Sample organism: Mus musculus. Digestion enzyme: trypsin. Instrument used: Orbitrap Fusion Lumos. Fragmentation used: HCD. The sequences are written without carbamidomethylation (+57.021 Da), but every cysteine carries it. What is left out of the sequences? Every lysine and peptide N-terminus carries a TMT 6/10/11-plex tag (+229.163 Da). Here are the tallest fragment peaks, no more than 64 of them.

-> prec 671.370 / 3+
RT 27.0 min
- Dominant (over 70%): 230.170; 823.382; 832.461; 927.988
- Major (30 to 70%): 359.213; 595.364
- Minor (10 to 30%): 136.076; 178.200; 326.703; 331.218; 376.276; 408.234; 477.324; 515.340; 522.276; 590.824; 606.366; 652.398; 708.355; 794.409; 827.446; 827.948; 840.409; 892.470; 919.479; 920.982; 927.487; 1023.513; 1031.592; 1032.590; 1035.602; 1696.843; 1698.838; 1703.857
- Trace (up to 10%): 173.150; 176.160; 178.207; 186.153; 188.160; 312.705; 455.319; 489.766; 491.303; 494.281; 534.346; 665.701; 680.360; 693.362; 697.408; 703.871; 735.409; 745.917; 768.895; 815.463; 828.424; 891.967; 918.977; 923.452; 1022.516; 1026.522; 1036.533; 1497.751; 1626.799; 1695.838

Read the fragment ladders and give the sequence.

Precursor at m/z 671.370 and 3+, hence neutral mass 2011.088 Da.

We read the y series from the C-terminus, starting from water plus a proton (19.018):
y1 376.276: +357.258 = K(+229.16)
y2 477.324: +101.048 = T
y3 606.366: +129.042 = E
y4 735.409: +129.043 = E
y5 832.461: +97.052 = P
The whole peptide (MH+) lies 1179.63 above the last y ion, matching an unresolved gap

From the N-terminus, the b series, with one proton (1.007) as its origin:
b1 359.213: +358.206 = E with the terminal +229.16
b2 522.276: +163.063 = Y
b3 708.355: +186.079 = W
b4 823.382: +115.027 = D

Between the cleavages of b 823.382 and y 832.461, by the precursor mass: 357.26 = K(+229.16)

The matched peptide reads EYWDKPEETK and has a calculated mass of 2011.087 Da.

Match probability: 99%
Peak annotations:
mz,ion
136.076,immonium Y
230.170,whole tag
331.218,a1
359.213,b1
376.276,y1
455.319,int KP
477.324,y2
494.281,a2
522.276,b2
590.824,b5++
595.364,y6++
606.366,y3
680.360,a3
703.871,b7++
708.355,b3
735.409,y4
745.917,y8++
823.382,b4
827.446,y9++
827.948,y9++ isotope
832.461,y5